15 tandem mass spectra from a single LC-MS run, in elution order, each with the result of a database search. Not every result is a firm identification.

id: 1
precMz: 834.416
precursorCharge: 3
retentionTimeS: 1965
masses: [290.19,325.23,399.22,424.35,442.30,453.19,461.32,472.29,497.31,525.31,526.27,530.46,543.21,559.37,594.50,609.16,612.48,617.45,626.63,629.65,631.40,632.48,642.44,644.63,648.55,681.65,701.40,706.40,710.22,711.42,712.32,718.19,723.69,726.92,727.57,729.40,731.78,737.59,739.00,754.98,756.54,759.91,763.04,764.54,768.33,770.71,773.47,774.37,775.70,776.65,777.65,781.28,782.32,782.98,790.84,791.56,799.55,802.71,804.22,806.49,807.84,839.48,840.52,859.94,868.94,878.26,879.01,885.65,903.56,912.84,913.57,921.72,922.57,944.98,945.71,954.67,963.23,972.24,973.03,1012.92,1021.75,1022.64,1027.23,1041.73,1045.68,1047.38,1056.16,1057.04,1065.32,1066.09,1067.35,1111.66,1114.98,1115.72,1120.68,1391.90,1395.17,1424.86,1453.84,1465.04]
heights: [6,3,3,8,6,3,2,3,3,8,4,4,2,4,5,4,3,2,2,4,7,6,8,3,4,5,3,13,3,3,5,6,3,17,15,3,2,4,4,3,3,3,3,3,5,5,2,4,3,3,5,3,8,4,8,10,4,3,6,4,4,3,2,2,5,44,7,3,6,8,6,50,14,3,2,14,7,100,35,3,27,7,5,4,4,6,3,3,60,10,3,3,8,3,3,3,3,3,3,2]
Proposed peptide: SSVVSVTSSSQPVTCNVAHPATNTK
ID confidence: probable
Precursor neutral mass: 2500.226 Da
Ion assignments: 559.37 is b6 | 631.40 is y6 | 642.44 is b7-H2O or y19-H2O^3 | 726.92 is y14^2 | 729.40 is b8-H2O | 768.33 is y7 | 782.32 is b16^2 | 790.84 is y15^2 | 839.48 is y8 | 878.26 is y17^2 | 912.84 is y18-H2O^2 or y18-NH3^2 | 921.72 is y18^2 | 972.24 is y19^2 | 1021.75 is y20^2 | 1065.32 is y21^2

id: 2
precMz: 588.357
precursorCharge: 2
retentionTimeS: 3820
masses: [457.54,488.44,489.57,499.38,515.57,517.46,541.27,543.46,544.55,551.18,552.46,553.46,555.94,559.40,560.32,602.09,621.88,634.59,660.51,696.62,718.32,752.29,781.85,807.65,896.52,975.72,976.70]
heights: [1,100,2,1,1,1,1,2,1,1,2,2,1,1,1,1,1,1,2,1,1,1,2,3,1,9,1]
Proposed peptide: SIPAFSVTLIK
ID confidence: favoured
Precursor neutral mass: 1174.699 Da
Ion assignments: 488.44 is y9^2 | 660.51 is y6 | 807.65 is y7 | 975.72 is y9 | 976.70 is y9+i

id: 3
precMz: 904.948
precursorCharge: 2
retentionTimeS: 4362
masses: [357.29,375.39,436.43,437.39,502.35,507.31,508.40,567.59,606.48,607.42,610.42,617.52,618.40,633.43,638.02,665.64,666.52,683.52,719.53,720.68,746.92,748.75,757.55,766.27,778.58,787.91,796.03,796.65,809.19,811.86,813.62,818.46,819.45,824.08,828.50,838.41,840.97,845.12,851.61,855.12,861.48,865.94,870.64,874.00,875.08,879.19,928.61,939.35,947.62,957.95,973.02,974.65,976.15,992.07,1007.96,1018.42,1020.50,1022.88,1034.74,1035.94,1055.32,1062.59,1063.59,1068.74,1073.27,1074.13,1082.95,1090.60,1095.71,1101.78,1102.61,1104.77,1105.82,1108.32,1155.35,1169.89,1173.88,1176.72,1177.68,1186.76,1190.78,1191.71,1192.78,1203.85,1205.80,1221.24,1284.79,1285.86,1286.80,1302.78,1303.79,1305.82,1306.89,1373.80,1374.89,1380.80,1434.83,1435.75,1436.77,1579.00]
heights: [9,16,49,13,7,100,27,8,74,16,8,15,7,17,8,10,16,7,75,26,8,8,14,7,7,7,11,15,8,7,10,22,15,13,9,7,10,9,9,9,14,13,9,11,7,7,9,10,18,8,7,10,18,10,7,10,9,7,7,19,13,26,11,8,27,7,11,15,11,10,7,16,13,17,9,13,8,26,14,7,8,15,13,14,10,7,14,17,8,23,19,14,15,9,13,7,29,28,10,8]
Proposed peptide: NFIEENDEVLVAGFGR
ID confidence: secure
Calculated monoisotopic mass: 1807.8741 Da
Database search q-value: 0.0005
Protein match: Small ribosomal subunit protein uS12 (RPS23, P62266)
Taxon: Homo sapiens
Precursor neutral mass: 1807.881 Da
Termini: one end was not made by the enzyme
Ion assignments: 357.29 is b3-H2O | 375.39 is b3 | 436.43 is y4 | 437.39 is y4+i | 507.31 is y5 | 508.40 is y5+i | 606.48 is y6 | 607.42 is y6+i | 633.43 is b5 | 719.53 is y7 | 720.68 is y7+i | 947.62 is y9 | 1062.59 is y10 | 1063.59 is y10+i | 1090.60 is b9 | 1176.72 is y11 | 1177.68 is y11+i | 1186.76 is b10-NH3 | 1284.79 is b11-H2O | 1302.78 is b11 | 1303.79 is b11+i | 1305.82 is y12 | 1373.80 is b12 | 1434.83 is y13 | 1435.75 is y13+i

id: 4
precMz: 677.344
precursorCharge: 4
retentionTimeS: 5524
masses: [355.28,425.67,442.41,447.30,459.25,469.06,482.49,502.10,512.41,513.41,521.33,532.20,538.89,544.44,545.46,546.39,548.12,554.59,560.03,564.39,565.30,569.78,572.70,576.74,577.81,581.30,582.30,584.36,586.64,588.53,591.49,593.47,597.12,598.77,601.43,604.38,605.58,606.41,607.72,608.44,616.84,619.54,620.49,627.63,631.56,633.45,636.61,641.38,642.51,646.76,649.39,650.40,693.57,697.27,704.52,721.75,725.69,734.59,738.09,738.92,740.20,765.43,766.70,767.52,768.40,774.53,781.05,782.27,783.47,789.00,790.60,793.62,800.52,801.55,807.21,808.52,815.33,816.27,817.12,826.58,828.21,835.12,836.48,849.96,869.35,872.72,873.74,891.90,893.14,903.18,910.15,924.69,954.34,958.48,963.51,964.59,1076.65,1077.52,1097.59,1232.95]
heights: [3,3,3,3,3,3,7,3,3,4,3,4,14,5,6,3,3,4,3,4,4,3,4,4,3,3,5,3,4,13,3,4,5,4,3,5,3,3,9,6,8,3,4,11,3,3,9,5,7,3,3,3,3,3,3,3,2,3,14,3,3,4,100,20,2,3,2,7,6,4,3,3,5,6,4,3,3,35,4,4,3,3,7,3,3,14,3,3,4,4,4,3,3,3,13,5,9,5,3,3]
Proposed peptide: ALQEASEAYLVGLFEDTNLCAIHAK
ID confidence: probable
Precursor neutral mass: 2705.347 Da
Ion assignments: 355.28 is y3 | 442.41 is b4 | 513.41 is b5 | 538.89 is b10^2 or y15-NH3^3 | 588.53 is b11^2 | 607.72 is y11^2 or b12-H2O^2 | 636.61 is y17^3 | 642.51 is y6 | 738.09 is y13^2 or b14-H2O^2 | 766.70 is y14^2 | 800.52 is b8 | 816.27 is y15^2 | 872.72 is y16^2 | 963.51 is b9 | 964.59 is b9+i | 1076.65 is b10 | 1077.52 is b10+i

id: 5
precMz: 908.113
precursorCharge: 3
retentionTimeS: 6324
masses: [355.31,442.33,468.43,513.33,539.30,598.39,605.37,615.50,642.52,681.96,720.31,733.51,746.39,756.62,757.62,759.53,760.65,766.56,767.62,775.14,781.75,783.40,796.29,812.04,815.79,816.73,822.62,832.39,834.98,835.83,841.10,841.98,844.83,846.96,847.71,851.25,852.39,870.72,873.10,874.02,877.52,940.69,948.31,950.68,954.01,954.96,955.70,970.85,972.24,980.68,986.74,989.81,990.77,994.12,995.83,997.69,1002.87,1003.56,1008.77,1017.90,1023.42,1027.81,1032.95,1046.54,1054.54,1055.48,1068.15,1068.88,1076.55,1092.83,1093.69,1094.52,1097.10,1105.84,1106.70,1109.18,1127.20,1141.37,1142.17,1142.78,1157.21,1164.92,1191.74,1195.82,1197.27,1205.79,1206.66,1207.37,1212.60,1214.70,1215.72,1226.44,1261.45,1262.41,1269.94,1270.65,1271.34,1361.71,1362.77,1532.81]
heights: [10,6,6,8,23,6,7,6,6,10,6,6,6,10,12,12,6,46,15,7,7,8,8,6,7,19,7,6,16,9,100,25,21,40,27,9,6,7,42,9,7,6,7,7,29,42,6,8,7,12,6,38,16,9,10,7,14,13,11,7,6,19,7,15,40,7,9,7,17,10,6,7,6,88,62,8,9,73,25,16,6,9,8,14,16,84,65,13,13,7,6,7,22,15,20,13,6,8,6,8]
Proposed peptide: ALQEACEAYLVGLFEDTNLCAIHAK
ID confidence: probable
Protein match: Histone H3.1 (H3C1, P68431)
Taxon: Homo sapiens
Precursor neutral mass: 2721.317 Da
Ion assignments: 355.31 is y3 | 442.33 is b4 | 468.43 is y4 | 513.33 is b5 | 539.30 is y5 | 642.52 is y6 | 766.56 is y14^2 | 846.96 is y23^3 | 954.01 is y17^2 | 980.68 is y18-H2O^2 | 989.81 is y18^2 | 1092.83 is b20^2 | 1105.84 is y20^2 | 1141.37 is y21^2 | 1191.74 is b11 | 1205.79 is y22^2 | 1214.70 is y11 | 1215.72 is y11+i | 1269.94 is y23^2

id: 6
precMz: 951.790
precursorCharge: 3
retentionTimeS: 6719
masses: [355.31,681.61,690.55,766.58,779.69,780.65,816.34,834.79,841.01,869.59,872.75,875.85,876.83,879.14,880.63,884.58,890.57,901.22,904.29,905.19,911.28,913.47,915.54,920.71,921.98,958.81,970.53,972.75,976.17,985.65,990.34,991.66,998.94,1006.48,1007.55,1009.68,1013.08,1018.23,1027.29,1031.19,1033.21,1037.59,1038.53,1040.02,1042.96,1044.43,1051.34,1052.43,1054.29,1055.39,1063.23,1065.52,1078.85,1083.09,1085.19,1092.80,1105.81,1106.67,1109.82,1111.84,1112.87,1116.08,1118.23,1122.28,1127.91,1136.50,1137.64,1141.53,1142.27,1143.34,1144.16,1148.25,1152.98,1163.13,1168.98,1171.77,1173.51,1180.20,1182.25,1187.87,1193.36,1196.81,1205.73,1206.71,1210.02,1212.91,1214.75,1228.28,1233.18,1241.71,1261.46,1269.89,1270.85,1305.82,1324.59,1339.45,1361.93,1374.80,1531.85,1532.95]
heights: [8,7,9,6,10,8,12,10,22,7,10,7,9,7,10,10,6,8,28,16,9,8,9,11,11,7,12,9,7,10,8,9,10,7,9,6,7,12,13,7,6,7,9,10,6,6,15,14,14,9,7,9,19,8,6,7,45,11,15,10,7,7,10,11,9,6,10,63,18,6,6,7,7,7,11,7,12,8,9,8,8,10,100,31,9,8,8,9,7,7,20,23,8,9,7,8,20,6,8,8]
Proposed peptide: MALQEACEAYLVGLFEDTNLCAIHAK
ID confidence: probable
Protein match: Histone H3.1 (H3C1, P68431)
Taxon: Homo sapiens
Precursor neutral mass: 2852.348 Da
Ion assignments: 355.31 is y3 | 690.55 is b13^2 | 766.58 is y14^2 | 816.34 is y15^2 | 869.59 is y8 | 872.75 is y16^2 | 970.53 is y9 | 1054.29 is y19^2 | 1105.81 is y20^2 | 1141.53 is y21^2 | 1205.73 is y22^2 | 1214.75 is y11 | 1269.89 is y23^2 | 1361.93 is y25^2 | 1531.85 is y14 | 1532.95 is y14+i

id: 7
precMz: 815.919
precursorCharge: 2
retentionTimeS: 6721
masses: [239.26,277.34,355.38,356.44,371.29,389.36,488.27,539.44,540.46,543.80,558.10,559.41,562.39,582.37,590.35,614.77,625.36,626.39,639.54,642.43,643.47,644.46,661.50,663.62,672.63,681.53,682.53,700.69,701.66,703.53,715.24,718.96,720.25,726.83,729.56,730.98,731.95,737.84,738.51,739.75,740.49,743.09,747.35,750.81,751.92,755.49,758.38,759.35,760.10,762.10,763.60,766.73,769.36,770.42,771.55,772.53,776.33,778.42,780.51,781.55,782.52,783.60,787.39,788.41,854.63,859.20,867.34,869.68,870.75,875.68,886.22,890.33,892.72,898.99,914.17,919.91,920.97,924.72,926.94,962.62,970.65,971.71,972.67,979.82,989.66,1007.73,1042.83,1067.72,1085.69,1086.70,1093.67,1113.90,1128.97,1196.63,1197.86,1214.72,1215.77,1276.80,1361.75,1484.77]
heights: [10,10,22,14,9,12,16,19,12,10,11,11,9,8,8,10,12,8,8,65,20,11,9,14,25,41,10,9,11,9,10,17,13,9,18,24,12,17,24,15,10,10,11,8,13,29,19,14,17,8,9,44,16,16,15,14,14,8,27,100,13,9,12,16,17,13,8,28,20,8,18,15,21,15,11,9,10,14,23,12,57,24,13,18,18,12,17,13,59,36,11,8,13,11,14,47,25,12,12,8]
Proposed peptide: VGLFEDTNLCAIHAK
ID confidence: probable
Precursor neutral mass: 1629.823 Da
Ion assignments: 355.38 is y3 | 389.36 is a4 | 539.44 is y5 | 642.43 is y6 | 661.50 is b6 | 681.53 is y12^2 | 755.49 is y7 | 766.73 is y14^2 | 869.68 is y8 | 870.75 is y8+i | 970.65 is y9 | 971.71 is y9+i | 989.66 is b9 | 1085.69 is y10 | 1086.70 is y10+i | 1214.72 is y11 | 1215.77 is y11+i | 1276.80 is b12 | 1361.75 is y12 | 1484.77 is b14

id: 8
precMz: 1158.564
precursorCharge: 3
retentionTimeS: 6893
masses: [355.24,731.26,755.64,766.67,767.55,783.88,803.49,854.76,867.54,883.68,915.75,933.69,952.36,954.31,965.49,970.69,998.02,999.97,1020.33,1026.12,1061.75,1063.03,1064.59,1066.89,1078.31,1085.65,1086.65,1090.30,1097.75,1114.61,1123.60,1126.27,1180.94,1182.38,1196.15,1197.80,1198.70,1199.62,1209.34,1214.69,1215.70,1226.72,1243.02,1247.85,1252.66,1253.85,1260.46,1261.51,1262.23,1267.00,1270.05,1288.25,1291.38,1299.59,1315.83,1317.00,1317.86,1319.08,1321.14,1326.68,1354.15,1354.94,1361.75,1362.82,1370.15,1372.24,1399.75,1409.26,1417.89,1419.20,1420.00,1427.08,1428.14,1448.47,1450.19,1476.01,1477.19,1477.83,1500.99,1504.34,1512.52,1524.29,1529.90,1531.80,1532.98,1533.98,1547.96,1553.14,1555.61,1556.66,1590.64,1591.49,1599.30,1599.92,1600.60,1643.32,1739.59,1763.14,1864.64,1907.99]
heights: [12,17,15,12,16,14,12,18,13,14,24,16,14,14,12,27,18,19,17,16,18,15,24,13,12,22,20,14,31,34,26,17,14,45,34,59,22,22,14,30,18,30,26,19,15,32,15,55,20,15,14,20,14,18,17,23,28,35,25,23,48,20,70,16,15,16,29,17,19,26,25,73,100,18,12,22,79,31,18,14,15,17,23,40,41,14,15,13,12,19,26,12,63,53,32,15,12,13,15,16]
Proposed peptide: FQSSAVM[+15.9949]ALQEASEAYLVGLFEDTNLCAIHAK as its M+1 isotope
ID confidence: favoured
Lower-ranked matches: FQSSAVM[+15.9949]ALQEASEAYLVGLFEDTN[+0.9840]LCAIHAK, outside chance
Precursor neutral mass: 3472.670 Da (M+1 peak)
Ion assignments (first sequence): 355.24 is y3 | 755.64 is y7 | 766.67 is y14^2 | 767.55 is b7 | 954.31 is y17^2 | 970.69 is y9 | 999.97 is b19^2 | 1066.89 is y30^3 | 1085.65 is y10 | 1097.75 is y20^2 | 1197.80 is y22^2 | 1214.69 is y11 | 1215.70 is y11+i | 1261.51 is y23^2 | 1354.15 is y25^2 | 1361.75 is y12 | 1362.82 is y12+i | 1427.08 is y26^2 | 1477.19 is y27^2 | 1477.83 is b14-H2O | 1512.52 is y28^2 | 1531.80 is y14 | 1532.98 is y14+i | 1599.30 is y30^2

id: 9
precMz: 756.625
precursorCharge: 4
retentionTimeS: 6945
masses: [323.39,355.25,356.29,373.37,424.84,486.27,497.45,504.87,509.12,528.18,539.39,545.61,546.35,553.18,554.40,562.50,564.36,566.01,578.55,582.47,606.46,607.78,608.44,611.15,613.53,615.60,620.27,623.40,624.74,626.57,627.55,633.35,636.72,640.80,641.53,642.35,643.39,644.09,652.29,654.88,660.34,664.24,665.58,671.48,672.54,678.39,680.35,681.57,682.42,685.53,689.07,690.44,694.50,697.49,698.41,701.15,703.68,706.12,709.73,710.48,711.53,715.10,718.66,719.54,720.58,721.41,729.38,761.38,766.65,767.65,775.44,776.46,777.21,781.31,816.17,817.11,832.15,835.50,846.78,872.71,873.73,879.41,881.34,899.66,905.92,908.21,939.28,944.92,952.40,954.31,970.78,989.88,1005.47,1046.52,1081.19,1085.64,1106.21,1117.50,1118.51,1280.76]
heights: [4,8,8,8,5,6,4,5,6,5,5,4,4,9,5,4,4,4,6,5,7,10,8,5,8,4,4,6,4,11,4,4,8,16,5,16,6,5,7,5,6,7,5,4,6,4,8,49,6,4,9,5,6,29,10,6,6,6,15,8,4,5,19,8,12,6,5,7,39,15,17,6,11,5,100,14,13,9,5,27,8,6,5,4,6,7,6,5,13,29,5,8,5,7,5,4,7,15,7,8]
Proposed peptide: AVMALQEACEAYLVGLFEDTNLCAIHAK
ID confidence: probable
Protein match: Histone H3.1 (H3C1, P68431)
Taxon: Homo sapiens
Precursor neutral mass: 3022.471 Da
Ion assignments: 355.25 is y3 | 486.27 is b5 | 539.39 is y5 | 607.78 is y11^2 | 636.72 is y17^3 | 640.80 is b12^2 | 642.35 is y6 | 643.39 is y6+i | 681.57 is y12^2 | 766.65 is y14^2 | 775.44 is b15^2 | 816.17 is y15^2 | 832.15 is b16^2 | 872.71 is y16^2 | 954.31 is y17^2 | 1046.52 is b10 | 1085.64 is y10 | 1117.50 is b11 | 1118.51 is b11+i | 1280.76 is b12

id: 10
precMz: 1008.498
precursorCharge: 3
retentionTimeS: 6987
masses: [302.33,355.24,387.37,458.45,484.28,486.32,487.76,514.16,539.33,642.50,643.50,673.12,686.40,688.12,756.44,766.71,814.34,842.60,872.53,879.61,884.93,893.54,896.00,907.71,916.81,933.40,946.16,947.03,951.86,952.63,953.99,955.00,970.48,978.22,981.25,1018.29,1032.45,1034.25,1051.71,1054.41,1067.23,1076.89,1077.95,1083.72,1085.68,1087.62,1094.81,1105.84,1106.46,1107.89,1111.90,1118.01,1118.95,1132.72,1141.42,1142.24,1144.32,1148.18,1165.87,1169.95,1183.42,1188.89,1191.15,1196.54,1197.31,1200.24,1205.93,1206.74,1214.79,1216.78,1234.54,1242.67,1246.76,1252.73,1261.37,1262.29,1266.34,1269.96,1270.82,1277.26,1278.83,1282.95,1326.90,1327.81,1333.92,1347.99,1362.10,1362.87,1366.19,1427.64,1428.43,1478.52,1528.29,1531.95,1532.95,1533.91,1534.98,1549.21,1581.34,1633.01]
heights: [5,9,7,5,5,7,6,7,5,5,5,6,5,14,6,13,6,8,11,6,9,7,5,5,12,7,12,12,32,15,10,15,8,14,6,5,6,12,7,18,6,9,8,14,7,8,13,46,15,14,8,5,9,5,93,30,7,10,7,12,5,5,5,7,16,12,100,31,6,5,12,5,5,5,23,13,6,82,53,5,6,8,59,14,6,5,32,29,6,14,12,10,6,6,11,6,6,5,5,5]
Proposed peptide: AVMALQEACEAYLVGLFEDTNLCAIHAK
ID confidence: probable
Protein match: Histone H3.1 (H3C1, P68431)
Taxon: Homo sapiens
Precursor neutral mass: 3022.472 Da
Ion assignments: 302.33 is b3 | 355.24 is y3 | 486.32 is b5 | 539.33 is y5 | 642.50 is y6 | 766.71 is y14^2 or b15-H2O^2 | 814.34 is b8 | 872.53 is y16^2 | 951.86 is y26^3 | 953.99 is y17^2 | 970.48 is y9 | 1054.41 is y19^2 | 1085.68 is y10 | 1105.84 is y20^2 | 1141.42 is y21^2 | 1205.93 is y22^2 | 1269.96 is y23^2 | 1278.83 is b24^2 | 1362.10 is y25^2 | 1427.64 is y26^2

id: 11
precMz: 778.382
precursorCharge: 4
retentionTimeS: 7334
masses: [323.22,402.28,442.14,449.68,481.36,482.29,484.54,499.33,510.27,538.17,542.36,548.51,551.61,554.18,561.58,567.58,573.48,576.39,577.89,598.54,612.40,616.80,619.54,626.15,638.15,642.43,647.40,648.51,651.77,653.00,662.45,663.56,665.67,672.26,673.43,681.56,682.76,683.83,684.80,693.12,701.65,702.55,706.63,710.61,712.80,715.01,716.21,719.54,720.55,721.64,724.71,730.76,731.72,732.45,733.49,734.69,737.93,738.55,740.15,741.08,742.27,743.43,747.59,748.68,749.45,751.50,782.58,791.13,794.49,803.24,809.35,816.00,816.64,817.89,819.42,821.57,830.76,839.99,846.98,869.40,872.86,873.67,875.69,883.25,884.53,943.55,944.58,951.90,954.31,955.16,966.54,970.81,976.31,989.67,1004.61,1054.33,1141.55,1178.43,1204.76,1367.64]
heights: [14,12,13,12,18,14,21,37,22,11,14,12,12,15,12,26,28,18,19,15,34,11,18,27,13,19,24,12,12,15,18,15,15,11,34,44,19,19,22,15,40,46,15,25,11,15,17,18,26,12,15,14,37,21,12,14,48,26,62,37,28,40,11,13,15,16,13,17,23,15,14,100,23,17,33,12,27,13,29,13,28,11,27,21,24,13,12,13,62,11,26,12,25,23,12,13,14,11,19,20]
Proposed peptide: SAVMALQEACEAYLVGLFEDTNLCAIHAK
ID confidence: probable
Protein match: Histone H3.1 (H3C1, P68431)
Taxon: Homo sapiens
Precursor neutral mass: 3109.499 Da
Ion assignments: 573.48 is b6 | 642.43 is y6 | 681.56 is y12^2 | 701.65 is b7 | 816.00 is y15^2 | 830.76 is b8 | 872.86 is y16^2 | 875.69 is b17^2 | 954.31 is y17^2 | 970.81 is y9 | 989.67 is y18^2 | 1004.61 is b10 | 1054.33 is y19^2 | 1141.55 is y21^2 | 1204.76 is b12

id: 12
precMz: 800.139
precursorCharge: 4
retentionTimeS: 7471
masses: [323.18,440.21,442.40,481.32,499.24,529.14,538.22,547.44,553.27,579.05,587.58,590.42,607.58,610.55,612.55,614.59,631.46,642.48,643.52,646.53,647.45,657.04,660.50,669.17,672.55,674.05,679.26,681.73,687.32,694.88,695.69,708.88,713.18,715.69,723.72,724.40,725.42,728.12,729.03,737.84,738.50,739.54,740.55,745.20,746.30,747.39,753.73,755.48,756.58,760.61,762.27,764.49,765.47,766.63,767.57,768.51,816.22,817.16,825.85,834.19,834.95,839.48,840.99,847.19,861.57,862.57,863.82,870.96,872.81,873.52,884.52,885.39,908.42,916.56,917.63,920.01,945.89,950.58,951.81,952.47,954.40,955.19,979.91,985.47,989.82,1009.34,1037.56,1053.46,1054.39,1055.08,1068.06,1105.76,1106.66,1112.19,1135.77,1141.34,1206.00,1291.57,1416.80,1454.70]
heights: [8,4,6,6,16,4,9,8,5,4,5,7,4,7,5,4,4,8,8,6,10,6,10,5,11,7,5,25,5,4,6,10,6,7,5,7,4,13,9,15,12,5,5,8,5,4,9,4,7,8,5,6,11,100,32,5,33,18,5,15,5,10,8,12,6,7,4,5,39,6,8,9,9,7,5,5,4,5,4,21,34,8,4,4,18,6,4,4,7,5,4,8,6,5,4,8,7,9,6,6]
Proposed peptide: SSAVMALQEACEAYLVGLFEDTNLCAIHAK
ID confidence: probable
Protein match: Histone H3.1 (H3C1, P68431)
Taxon: Homo sapiens
Precursor neutral mass: 3196.527 Da
Ion assignments: 547.44 is b6 | 660.50 is b7 or y18^3 | 737.84 is y13^2 or y20^3 | 755.48 is y7 | 766.63 is y14^2 | 816.22 is y15^2 | 834.19 is b16^2 | 872.81 is y16^2 | 908.42 is y25^3 | 952.47 is y9-H2O | 954.40 is y17^2 | 989.82 is y18^2 | 1105.76 is y20^2 or b21-H2O^2 | 1141.34 is y21^2 | 1291.57 is b13 | 1454.70 is b14

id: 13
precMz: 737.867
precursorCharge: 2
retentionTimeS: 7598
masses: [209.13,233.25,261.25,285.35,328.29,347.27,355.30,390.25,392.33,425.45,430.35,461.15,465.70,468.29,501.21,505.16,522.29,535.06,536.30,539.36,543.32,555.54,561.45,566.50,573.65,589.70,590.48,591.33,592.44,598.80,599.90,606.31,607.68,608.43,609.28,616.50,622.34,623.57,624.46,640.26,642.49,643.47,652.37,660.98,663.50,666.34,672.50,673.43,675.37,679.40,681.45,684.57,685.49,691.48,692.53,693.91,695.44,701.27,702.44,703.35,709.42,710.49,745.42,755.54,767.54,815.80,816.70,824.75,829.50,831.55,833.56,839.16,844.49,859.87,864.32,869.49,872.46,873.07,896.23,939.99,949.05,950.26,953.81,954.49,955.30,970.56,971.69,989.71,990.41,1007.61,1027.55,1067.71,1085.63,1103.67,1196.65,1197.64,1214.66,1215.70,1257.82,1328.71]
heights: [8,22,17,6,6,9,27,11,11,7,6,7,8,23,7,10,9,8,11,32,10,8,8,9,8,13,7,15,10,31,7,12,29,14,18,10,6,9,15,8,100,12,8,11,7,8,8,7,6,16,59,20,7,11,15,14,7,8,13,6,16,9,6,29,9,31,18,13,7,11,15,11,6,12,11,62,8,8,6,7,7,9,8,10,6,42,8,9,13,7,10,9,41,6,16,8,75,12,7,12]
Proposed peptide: LFEDTNLCAIHAK
ID confidence: probable
Precursor neutral mass: 1473.719 Da
Ion assignments: 233.25 is a2 | 261.25 is b2 | 355.30 is y3 | 390.25 is b3 | 468.29 is y4 | 505.16 is b4 | 539.36 is y5 | 543.32 is y10^2 | 606.31 is b5 | 642.49 is y6 | 643.47 is y6+i | 681.45 is y12^2 | 702.44 is b6-H2O | 755.54 is y7 | 833.56 is b7 | 869.49 is y8 | 970.56 is y9 | 971.69 is y9+i | 990.41 is b9-NH3 | 1007.61 is b9 | 1085.63 is y10 | 1103.67 is b10-NH3 | 1196.65 is y11-H2O | 1214.66 is y11 | 1215.70 is y11+i | 1257.82 is b11 | 1328.71 is b12

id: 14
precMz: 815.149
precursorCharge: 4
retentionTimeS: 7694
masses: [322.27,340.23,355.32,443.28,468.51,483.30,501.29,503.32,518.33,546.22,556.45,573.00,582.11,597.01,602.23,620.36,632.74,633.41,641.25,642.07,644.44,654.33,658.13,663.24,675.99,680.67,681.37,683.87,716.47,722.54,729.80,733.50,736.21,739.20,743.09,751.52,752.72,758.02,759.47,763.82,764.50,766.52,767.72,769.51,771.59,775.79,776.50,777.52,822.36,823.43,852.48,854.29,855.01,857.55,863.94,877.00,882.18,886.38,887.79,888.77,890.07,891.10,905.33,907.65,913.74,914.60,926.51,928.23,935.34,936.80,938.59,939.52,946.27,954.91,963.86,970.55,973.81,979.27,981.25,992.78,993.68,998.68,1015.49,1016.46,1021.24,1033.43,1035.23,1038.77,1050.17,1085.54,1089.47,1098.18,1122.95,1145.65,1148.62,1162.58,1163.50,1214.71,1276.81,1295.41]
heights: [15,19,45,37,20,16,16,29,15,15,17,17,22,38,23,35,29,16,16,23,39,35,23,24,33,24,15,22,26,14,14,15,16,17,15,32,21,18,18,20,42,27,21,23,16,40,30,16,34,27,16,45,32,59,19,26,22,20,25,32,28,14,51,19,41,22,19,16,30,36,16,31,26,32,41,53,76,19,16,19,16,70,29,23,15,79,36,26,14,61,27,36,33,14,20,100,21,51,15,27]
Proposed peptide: FQSSAVMALQEASEAYLVGLFEDTNLCAIH
ID confidence: probable
Protein match: Histone H3.2 (H3C15, Q71DI3)
Taxon: Homo sapiens
Precursor neutral mass: 3256.567 Da
Ion assignments: 322.27 is y3-H2O | 340.23 is y3 | 443.28 is y4 | 503.32 is b5-H2O | 556.45 is y5 | 620.36 is b6 | 751.52 is b7 | 771.59 is y7 | 775.79 is b15^2 | 822.36 is b8 | 854.29 is y15^2 | 857.55 is b16^2 | 886.38 is y8 | 890.07 is y16^2 | 935.34 is b9 | 963.86 is b18^2 | 1015.49 is y9 | 1016.46 is y9+i | 1033.43 is y19^2 | 1098.18 is y20^2 | 1162.58 is y10 | 1163.50 is y10+i

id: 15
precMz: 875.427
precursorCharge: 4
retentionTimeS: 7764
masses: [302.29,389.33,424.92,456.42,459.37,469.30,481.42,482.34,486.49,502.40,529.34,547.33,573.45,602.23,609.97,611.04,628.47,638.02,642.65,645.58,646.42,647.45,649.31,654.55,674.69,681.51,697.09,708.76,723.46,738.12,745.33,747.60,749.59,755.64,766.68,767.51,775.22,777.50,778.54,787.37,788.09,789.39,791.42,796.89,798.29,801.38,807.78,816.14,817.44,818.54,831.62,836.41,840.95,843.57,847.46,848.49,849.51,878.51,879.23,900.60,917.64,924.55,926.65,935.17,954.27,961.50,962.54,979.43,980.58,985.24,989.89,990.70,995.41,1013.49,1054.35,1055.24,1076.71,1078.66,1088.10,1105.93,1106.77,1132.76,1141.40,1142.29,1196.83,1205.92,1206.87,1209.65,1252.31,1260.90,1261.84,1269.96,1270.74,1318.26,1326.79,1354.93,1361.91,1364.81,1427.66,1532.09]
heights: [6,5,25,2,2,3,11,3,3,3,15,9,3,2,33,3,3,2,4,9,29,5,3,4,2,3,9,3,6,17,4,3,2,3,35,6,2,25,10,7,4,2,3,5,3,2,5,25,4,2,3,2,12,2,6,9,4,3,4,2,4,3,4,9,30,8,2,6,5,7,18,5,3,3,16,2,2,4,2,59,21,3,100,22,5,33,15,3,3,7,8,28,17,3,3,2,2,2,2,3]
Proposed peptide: [+26.0157]-FQSSAVMALQEACEAYLVGLFEDTNLCAIHAK
ID confidence: uncertain
Precursor neutral mass: 3497.679 Da
Ion assignments: 302.29 is b2 | 389.33 is b3 | 424.92 is b8^2 | 481.42 is b9^2 | 529.34 is b5-H2O | 547.33 is b5 | 609.97 is b11^2 | 645.58 is b12^2 | 646.42 is b6 | 647.45 is b6+i | 697.09 is b13^2 or y19-H2O^3 | 738.12 is y13^2 | 755.64 is y7 | 766.68 is y14^2 | 777.50 is b7 | 778.54 is b7+i | 816.14 is y15^2 | 848.49 is b8 | 849.51 is b8+i | 935.17 is b17^2 | 954.27 is y17^2 | 961.50 is b9 | 962.54 is b9+i | 989.89 is y18^2 | 1054.35 is y19^2 | 1105.93 is y20^2 | 1141.40 is y21^2 | 1205.92 is y22^2 | 1269.96 is y23^2

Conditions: The sample material stems from Homo sapiens. The protein sample was treated with trypsin for digestion. Instrument = LTQ Orbitrap Velos; fragmentation = CID. The fragment scans are low resolution (about ±0.5 m/z).